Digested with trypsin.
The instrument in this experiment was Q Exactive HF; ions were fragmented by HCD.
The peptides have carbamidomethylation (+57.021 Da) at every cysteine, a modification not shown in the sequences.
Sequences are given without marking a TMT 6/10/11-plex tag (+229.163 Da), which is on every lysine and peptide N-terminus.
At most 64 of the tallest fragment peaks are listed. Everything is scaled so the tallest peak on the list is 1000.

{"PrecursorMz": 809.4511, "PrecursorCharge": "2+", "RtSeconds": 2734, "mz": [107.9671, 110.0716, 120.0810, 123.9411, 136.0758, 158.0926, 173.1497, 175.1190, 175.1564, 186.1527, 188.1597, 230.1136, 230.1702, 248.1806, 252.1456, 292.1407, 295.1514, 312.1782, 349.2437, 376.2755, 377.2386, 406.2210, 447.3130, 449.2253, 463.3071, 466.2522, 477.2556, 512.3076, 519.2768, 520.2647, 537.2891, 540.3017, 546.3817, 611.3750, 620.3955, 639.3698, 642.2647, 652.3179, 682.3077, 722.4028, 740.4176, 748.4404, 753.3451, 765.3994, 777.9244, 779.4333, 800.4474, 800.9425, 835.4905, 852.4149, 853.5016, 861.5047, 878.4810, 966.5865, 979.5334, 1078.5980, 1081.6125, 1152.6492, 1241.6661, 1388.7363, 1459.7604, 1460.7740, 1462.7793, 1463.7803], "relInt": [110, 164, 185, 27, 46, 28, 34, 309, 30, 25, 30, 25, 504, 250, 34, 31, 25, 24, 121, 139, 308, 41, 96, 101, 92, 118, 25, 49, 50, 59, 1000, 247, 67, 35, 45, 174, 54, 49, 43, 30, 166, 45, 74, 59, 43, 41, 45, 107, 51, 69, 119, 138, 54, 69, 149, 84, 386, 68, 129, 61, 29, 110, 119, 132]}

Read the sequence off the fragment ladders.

Precursor: m/z 809.4511; charge: 2+; neutral mass: 1616.888 Da.

Reading from the C-terminal end, the y series starts at water plus a proton (19.018):
y1 175.1190: +156.1012 = R
y2 312.1782: +137.0592 = H
y4 466.2522: +154.0740 = a gap that fits G + P (order open)
y5 537.2891: +71.0369 = A
y6 652.3179: +115.0288 = D
y7 765.3994: +113.0815 = L/I
y8 878.4810: +113.0816 = L/I
y9 979.5334: +101.0524 = T
y10 1078.5980: +99.0646 = V
y11 1241.6661: +163.0681 = Y
From the final y ion to the whole peptide (MH+): 376.23 = F with the terminal +229.16

b series | from N-terminus | start H+ (1.007):
b1 377.2386: +376.2313 = F with the terminal +229.16
b2 540.3017: +163.0631 = Y
b3 639.3698: +99.0681 = V
b4 740.4176: +101.0478 = T
b5 853.5016: +113.0840 = L/I
b6 966.5865: +113.0849 = L/I
b7 1081.6125: +115.0260 = D
b8 1152.6492: +71.0367 = A

Together the steps give FYVTLLDA<154.0740>HR, with each open stretch written as its mass. L = Leu or Ile.

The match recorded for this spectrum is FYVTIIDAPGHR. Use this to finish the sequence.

PG weighs 154.074, for the gap of 154.0740.
Its calculated mass is 1616.888 Da, and the precursor gives 1616.888.

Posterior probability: 0.99
Peak labels: 537.2891 -> y5; 230.1702 -> cleaved tag; 1081.6125 -> b7; 175.1190 -> y1; 377.2386 -> b1; 540.3017 -> b2; 120.0810 -> F immonium; 639.3698 -> b3; 740.4176 -> b4; 110.0716 -> H immonium; 979.5334 -> y9; 1241.6661 -> y11; 349.2437 -> a1; 853.5016 -> b5; 466.2522 -> y4; 800.9425 -> precursor-NH3++; 449.2253 -> y4-NH3; 1078.5980 -> y10; 966.5865 -> b6; 1152.6492 -> b8; 765.3994 -> y7; 520.2647 -> y5-NH3; 878.4810 -> y8; 835.4905 -> b5-H2O; 512.3076 -> a2; 652.3179 -> y6; 136.0758 -> Y immonium; 800.4474 -> precursor-H2O++; 611.3750 -> a3; 292.1407 -> int PGH; 158.0926 -> y1-NH3; 295.1514 -> y2-NH3; 312.1782 -> y2